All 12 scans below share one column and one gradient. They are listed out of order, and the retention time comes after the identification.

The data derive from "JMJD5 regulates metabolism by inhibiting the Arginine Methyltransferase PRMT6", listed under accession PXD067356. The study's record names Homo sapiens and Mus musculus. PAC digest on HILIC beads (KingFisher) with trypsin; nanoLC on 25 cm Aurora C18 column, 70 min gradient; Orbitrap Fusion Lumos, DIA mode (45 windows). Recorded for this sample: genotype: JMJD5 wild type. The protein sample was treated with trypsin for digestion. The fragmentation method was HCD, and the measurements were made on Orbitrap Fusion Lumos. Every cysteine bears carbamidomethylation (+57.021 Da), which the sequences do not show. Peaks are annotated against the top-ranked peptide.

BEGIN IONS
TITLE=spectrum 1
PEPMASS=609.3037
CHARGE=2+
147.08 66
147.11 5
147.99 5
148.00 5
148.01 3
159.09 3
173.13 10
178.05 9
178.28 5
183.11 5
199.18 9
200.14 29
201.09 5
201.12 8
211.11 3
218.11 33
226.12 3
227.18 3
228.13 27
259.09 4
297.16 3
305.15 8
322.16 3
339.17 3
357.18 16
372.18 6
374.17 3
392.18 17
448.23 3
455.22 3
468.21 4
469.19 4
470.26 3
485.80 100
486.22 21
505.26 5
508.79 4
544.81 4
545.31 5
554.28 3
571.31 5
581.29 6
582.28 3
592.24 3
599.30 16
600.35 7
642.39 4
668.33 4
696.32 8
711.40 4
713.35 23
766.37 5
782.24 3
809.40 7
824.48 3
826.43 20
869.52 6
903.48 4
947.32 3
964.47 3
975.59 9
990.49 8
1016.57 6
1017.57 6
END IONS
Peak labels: 147.08 is y1 +Q, 218.11 is y2 +A, 305.15 is y3 +S, 392.18 is y4 +S, 505.26 is y5 +I, 228.13 is b2 +NL, 357.18 is b3 +E, 486.22 is b4 +E, 599.30 is b5 +L, 713.35 is b6 +N, 826.43 is b7 +I, 201.09 is y2-17, 374.17 is y4-18, 211.11 is b2-17, 339.17 is b3-18, 468.21 is b4-18, 469.19 is b4-17, 581.29 is b5-18, 582.28 is b5-17, 696.32 is b6-17, 809.40 is b7-17, 200.14 is a2, 571.31 is a5, 173.13 is internal IS-28, 183.11 is internal IS-18, 201.12 is internal IS, 259.09 is internal EE, 372.18 is internal LEE, 470.26 is internal ELNI
Proposed peptide: NLEELNISSAQ
How sure: 99%
Not ruled out: none in contention
tR = 36.2 min

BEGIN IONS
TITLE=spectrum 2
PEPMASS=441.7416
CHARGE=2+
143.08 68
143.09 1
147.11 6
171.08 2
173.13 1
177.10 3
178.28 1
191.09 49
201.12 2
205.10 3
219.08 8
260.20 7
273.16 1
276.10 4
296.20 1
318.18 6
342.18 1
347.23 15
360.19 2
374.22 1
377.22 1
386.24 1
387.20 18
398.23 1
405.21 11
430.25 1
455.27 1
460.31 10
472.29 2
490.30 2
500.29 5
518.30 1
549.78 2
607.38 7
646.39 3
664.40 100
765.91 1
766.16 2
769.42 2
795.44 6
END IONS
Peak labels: 147.11 is y1 +K, 260.20 is y2 +I, 347.23 is y3 +S, 460.31 is y4 +L, 607.38 is y5 +F, 664.40 is y6 +G, 795.44 is y7 +M, 398.23 is y7^2, 219.08 is b2 +SM, 276.10 is b3 +G, 646.39 is y6-18, 191.09 is a2, 173.13 is internal LS-28, 177.10 is internal GF-28, 201.12 is internal LS, 205.10 is internal GF, 318.18 is internal GFL, 405.21 is internal GFLS
Proposed peptide: SMGFLSIK
How sure: 99%
Not ruled out: none in contention
tR = 37.9 min

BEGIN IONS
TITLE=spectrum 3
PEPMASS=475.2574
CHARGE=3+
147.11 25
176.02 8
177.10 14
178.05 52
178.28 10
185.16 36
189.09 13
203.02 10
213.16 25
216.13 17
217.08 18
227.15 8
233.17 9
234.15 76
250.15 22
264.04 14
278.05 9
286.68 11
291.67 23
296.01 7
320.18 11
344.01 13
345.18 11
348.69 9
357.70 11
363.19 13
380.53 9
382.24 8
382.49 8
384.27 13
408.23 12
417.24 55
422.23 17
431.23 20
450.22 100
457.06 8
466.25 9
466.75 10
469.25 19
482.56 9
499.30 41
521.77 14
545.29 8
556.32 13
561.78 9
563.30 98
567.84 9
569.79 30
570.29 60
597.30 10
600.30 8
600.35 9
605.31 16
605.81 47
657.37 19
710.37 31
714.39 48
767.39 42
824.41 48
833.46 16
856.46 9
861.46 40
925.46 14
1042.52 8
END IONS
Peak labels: 147.11 is y1 +K, 234.15 is y2 +S, 363.19 is y3 +E, 450.22 is y4 +S, 563.30 is y5 +L, 710.37 is y6 +F, 767.39 is y7 +G, 824.41 is y8 +G, 925.46 is y9 +T, 384.27 is b3 +RKV, 499.30 is b4 +D, 250.15 is b4^2, 600.35 is b5 +T, 657.37 is b6 +G, 714.39 is b7 +G, 357.70 is b7^2, 861.46 is b8 +F, 431.23 is b8^2, 216.13 is y2-18, 345.18 is y3-18, 545.29 is y5-18, 291.67 is b5-18^2, 320.18 is b6-18^2, 348.69 is b7-18^2, 422.23 is b8-18^2, 833.46 is a8, 469.25 is parent-18^3, 189.09 is internal DT-28, 217.08 is internal DT
Proposed peptide: RKVDTGGFLSESK
How sure: 99%
Not ruled out: none in contention
tR = 23.7 min

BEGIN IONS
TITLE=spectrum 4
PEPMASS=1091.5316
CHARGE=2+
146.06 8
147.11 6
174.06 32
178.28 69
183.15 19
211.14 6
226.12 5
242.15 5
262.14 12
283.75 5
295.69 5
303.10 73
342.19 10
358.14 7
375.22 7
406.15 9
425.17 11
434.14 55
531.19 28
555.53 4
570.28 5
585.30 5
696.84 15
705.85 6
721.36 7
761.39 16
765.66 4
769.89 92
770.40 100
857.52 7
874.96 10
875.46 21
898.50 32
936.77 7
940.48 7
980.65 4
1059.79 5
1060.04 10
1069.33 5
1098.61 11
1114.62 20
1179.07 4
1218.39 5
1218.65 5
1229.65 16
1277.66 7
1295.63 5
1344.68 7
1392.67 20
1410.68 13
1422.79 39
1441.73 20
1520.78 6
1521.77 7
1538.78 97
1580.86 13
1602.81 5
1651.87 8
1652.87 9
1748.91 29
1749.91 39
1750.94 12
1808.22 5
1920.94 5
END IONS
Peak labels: 147.11 is y1 +K, 262.14 is y2 +D, 375.22 is y3 +I, 857.52 is y7, 1114.62 is y9 +QE, 1229.65 is y10 +D, 1344.68 is y11 +D, 1441.73 is y12 +P, 1538.78 is y13 +P, 769.89 is y13^2, 1651.87 is y14 +L, 1748.91 is y15 +P, 874.96 is y15^2, 940.48 is y16^2 +M, 174.06 is b1 +(ac)-M, 303.10 is b2 +E, 434.14 is b3 +M, 531.19 is b4 +P, 1520.78 is y13-18, 761.39 is y13-17^2, 146.06 is a1, 406.15 is a3, 183.15 is internal PL-28, 211.14 is internal PL, 342.19 is internal MPL, 358.14 is internal EMP, 425.17 is internal PPDD, 770.40 is y13^2 M+1, 1521.77 is y13-18 M+1, 1652.87 is y14 M+1, 1749.91 is y15 M+1
Proposed peptide: (ac)-MEMPLPPDDQELRNVIDK
How sure: 99%
Not ruled out: none in contention
Probable second peptide in the scan: TPSFGISAPQVSIPDVNVNLK (2+, m/z 1092.09): 898.50 is y8, 1098.61 is y10, 1422.79 is y13, 1580.86 is y15
tR = 49.3 min

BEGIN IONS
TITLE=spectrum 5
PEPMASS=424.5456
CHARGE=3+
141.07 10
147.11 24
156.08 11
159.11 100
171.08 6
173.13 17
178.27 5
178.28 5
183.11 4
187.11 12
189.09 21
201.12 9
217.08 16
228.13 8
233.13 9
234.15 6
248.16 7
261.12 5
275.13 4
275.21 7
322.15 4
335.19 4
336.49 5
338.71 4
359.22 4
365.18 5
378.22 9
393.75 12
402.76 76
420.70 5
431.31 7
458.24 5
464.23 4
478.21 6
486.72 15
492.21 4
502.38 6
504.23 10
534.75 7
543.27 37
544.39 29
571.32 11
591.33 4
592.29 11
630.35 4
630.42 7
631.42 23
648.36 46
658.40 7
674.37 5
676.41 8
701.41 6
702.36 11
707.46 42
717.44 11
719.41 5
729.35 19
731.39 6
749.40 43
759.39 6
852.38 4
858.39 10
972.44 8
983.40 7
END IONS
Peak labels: 147.11 is y1 +K, 234.15 is y2 +S, 335.19 is y3 +T, 464.23 is y4 +E, 592.29 is y5 +Q, 729.35 is y6 +H, 365.18 is y6^2, 858.39 is y7 +E, 972.44 is y8 +N, 486.72 is y8^2, 543.27 is y9^2 +L, 187.11 is b2 +SV, 420.70 is y7-18^2, 478.21 is y8-17^2, 534.75 is y9-17^2, 159.11 is a2
Proposed peptide: SVLNEHQETSK
How sure: 99%
Not ruled out: none in contention
tR = 14.9 min

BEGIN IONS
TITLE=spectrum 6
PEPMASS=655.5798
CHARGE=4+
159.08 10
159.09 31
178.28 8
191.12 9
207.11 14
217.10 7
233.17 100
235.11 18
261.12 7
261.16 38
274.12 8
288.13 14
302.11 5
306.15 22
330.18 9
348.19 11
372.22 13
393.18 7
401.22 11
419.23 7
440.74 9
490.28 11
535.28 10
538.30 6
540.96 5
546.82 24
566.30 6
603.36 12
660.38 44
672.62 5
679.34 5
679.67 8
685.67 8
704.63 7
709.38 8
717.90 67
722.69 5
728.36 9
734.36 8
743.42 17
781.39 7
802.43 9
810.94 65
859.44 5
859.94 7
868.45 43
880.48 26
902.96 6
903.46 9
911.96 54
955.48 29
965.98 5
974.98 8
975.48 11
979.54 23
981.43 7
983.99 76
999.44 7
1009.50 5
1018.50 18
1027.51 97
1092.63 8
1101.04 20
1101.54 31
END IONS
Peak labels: 372.22 is y3 +PQK, 743.42 is y6 +SRQ, 880.48 is y7 +H, 440.74 is y7^2, 979.54 is y8 +V, 490.28 is y8^2, 1092.63 is y9 +I, 546.82 is y9^2, 603.36 is y10^2 +L, 660.38 is y11^2 +N, 717.90 is y12^2 +D, 810.94 is y13^2 +W, 540.96 is y13^3, 868.45 is y14^2 +D, 911.96 is y15^2 +S, 955.48 is y16^2 +S, 983.99 is y17^2 +G, 1027.51 is y18^2 +S, 1101.04 is y19^2 +F, 734.36 is y19^3, 261.16 is b2 +LF, 348.19 is b3 +S, 419.23 is b4 +A, 566.30 is b5 +F, 999.44 is b10, 538.30 is y9-17^2, 709.38 is y12-17^2, 802.43 is y13-17^2, 859.44 is y14-18^2, 859.94 is y14-17^2, 902.96 is y15-18^2, 903.46 is y15-17^2, 974.98 is y17-18^2, 975.48 is y17-17^2, 1018.50 is y18-18^2, 330.18 is b3-18, 401.22 is b4-18, 981.43 is b10-18, 233.17 is a2, 159.08 is internal SA, 207.11 is internal FS-28, 217.10 is internal FS-18, 235.11 is internal FS, 274.12 is internal DW-28, 288.13 is internal FSA-18, 302.11 is internal DW, 306.15 is internal FSA, 393.18 is internal SAFS, 159.09 is immonium W, 1101.54 is y19^2 M+1
Proposed peptide: LFSAFSGSSDWDNLIVHSRQPQK
How sure: 99%
Not ruled out: none in contention
tR = 44.0 min

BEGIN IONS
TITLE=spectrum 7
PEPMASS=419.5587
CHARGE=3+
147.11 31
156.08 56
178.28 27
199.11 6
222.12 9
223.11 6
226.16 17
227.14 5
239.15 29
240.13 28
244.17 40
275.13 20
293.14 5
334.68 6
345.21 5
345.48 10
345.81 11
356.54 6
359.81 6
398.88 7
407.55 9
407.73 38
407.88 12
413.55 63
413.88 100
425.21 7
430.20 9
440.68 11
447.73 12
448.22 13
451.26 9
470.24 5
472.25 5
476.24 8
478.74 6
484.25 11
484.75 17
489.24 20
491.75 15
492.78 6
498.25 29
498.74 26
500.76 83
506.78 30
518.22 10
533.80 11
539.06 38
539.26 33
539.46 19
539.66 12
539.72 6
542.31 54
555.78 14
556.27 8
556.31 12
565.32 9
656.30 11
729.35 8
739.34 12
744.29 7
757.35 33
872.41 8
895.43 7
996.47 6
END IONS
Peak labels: 147.11 is y1 +K, 244.17 is y2 +P, 345.21 is y3 +T, 407.73 is y7^2, 472.25 is y8^2 +E, 500.76 is y9^2 +G, 555.78 is b10^2, 226.16 is y2-18, 227.14 is y2-17, 491.75 is y9-18^2, 239.15 is b2-18, 240.13 is b2-17, 425.21 is b4-18, 334.68 is b6-18^2, 895.43 is b8-17, 447.73 is b8-18^2, 448.22 is b8-17^2, 996.47 is b9-17, 498.25 is b9-18^2, 498.74 is b9-17^2, 413.55 is parent-18^3, 413.88 is parent-17^3, 199.11 is internal TP, 470.24 is internal ESRP, 484.25 is internal RPET
Proposed peptide: QKGESRPETPK
How sure: 99%
Not ruled out: none in contention
tR = 6.2 min

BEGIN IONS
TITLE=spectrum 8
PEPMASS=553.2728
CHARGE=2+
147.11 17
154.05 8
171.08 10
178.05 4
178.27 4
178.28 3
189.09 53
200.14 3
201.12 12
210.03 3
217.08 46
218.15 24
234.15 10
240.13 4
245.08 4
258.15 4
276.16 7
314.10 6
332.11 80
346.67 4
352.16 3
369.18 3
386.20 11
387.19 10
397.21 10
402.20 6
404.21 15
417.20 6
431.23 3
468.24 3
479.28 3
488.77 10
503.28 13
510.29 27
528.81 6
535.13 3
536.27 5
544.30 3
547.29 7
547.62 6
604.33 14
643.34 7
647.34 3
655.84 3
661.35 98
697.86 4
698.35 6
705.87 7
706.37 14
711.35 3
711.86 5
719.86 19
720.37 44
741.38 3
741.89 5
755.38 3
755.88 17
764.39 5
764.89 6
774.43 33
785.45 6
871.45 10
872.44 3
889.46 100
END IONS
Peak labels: 147.11 is y1 +K, 276.16 is y2 +E, 404.21 is y3 +Q, 503.28 is y4 +V, 604.33 is y5 +T, 661.35 is y6 +G, 774.43 is y7 +L, 889.46 is y8 +D, 217.08 is b2 +SE, 332.11 is b3 +D, 258.15 is y2-18, 386.20 is y3-18, 387.19 is y3-17, 643.34 is y6-18, 871.45 is y8-18, 872.44 is y8-17, 314.10 is b3-18, 189.09 is a2, 201.12 is internal TV, 245.08 is internal ED
Proposed peptide: SEDLGTVQEK
How sure: 99%
Not ruled out: none in contention
tR = 20.3 min

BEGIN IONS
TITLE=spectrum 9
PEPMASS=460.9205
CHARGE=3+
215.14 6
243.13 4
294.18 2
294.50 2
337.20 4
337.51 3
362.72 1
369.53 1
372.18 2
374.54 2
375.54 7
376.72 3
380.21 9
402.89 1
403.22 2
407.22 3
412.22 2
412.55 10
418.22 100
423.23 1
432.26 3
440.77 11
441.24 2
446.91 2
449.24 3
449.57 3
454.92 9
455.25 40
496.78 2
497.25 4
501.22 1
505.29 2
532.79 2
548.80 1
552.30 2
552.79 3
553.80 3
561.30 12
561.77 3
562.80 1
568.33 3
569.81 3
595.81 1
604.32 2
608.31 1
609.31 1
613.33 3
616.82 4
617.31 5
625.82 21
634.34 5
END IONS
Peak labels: 568.33 is y4, 362.72 is y5^2 +R, 440.77 is y6^2 +R, 505.29 is y7^2 +E, 337.20 is y7^3, 569.81 is y8^2 +E, 380.21 is y8^3, 634.34 is y9^2 +E, 423.23 is y9^3, 243.13 is b2 +LE, 372.18 is b3 +E, 501.22 is b4 +E, 407.22 is b6^2 +RR, 553.80 is b8^2 +HR, 432.26 is y6-17^2, 496.78 is y7-17^2, 561.30 is y8-17^2, 625.82 is y9-17^2, 609.31 is b9-17^2, 215.14 is a2, 454.92 is parent-18^3, 455.25 is parent-17^3
Proposed peptide: LEEERRHRQK
How sure: 99%
Not ruled out: none in contention
tR = 4.0 min

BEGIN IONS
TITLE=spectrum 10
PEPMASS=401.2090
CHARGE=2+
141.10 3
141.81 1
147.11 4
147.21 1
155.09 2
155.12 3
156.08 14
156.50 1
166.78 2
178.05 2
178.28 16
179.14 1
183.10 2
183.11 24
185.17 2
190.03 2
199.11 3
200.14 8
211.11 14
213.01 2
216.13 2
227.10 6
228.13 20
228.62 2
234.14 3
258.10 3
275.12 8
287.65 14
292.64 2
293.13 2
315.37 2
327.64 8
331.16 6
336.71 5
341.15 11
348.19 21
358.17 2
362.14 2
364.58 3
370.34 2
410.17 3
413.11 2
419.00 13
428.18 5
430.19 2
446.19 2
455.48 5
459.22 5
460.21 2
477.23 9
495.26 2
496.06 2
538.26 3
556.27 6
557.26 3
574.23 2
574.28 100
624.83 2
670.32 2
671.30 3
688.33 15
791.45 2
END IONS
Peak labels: 147.11 is y1 +K, 234.14 is y2 +S, 348.19 is y3 +N, 477.23 is y4 +E, 574.28 is y5 +P, 287.65 is y5^2, 688.33 is y6 +N, 228.13 is b2 +IN, 216.13 is y2-18, 331.16 is y3-17, 459.22 is y4-18, 460.21 is y4-17, 556.27 is y5-18, 557.26 is y5-17, 670.32 is y6-18, 671.30 is y6-17, 211.11 is b2-17, 200.14 is a2, 199.11 is internal PE-28, 227.10 is internal PE, 341.15 is internal NPE, 428.18 is internal PENS
Proposed peptide: INPENSK
How sure: 99%
Not ruled out: none in contention
tR = 6.4 min

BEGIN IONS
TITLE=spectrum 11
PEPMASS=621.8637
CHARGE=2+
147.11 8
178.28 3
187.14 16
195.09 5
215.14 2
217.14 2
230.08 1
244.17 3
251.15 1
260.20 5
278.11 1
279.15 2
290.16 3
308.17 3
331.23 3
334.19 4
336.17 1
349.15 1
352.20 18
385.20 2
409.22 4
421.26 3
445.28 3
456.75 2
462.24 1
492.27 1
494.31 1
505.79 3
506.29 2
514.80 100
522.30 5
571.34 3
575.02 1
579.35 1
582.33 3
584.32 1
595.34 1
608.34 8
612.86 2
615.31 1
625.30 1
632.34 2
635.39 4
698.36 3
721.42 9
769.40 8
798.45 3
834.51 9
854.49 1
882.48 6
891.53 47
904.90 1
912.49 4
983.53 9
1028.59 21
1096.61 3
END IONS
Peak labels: 147.11 is y1 +K, 260.20 is y2 +L, 331.23 is y3 +A, 445.28 is y4 +N, 608.34 is y5 +Y, 721.42 is y6 +I, 834.51 is y7 +L, 891.53 is y8 +G, 1028.59 is y9 +H, 514.80 is y9^2, 571.34 is y10^2 +I, 215.14 is b2 +TI, 352.20 is b3 +H, 409.22 is b4 +G, 522.30 is b5 +L, 635.39 is b6 +I, 798.45 is b7 +Y, 912.49 is b8 +N, 456.75 is b8^2, 983.53 is b9 +A, 492.27 is b9^2, 1096.61 is b10 +L, 506.29 is y9-17^2, 334.19 is b3-18, 187.14 is a2, 494.31 is a5, 612.86 is parent-18^2, 195.09 is internal HG, 251.15 is internal IH, 278.11 is internal YN, 308.17 is internal IHG, 349.15 is internal YNA, 421.26 is internal IHGL, 462.24 is internal IYNA
Proposed peptide: TIHGLIYNALK
How sure: 99%
Not ruled out: none in contention
tR = 34.8 min

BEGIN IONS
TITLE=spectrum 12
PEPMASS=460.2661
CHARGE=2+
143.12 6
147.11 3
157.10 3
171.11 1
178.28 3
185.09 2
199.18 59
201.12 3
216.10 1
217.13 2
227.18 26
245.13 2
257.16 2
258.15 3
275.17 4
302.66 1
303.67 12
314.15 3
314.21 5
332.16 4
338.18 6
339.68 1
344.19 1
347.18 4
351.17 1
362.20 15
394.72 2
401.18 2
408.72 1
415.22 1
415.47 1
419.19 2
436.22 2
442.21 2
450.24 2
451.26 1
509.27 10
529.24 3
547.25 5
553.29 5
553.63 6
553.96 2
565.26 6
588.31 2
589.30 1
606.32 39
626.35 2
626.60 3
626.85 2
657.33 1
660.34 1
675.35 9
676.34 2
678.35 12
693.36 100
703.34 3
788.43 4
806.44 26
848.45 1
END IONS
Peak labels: 147.11 is y1 +K, 275.17 is y2 +Q, 362.20 is y3 +S, 509.27 is y4 +F, 606.32 is y5 +P, 303.67 is y5^2, 693.36 is y6 +S, 347.18 is y6^2, 806.44 is y7 +L, 227.18 is b2 +IL, 314.21 is b3 +S, 257.16 is y2-18, 258.15 is y2-17, 344.19 is y3-18, 588.31 is y5-18, 589.30 is y5-17, 675.35 is y6-18, 676.34 is y6-17, 338.18 is y6-18^2, 788.43 is y7-18, 394.72 is y7-18^2, 199.18 is a2, 451.26 is parent-18^2, 157.10 is internal SP-28, 185.09 is internal SP, 201.12 is internal LS, 216.10 is internal SQ, 217.13 is internal PF-28, 245.13 is internal PF, 314.15 is internal SPF-18, 332.16 is internal SPF, 419.19 is internal SPFS
Proposed peptide: ILSPFSQK
How sure: 99%
Not ruled out: none in contention
tR = 31.9 min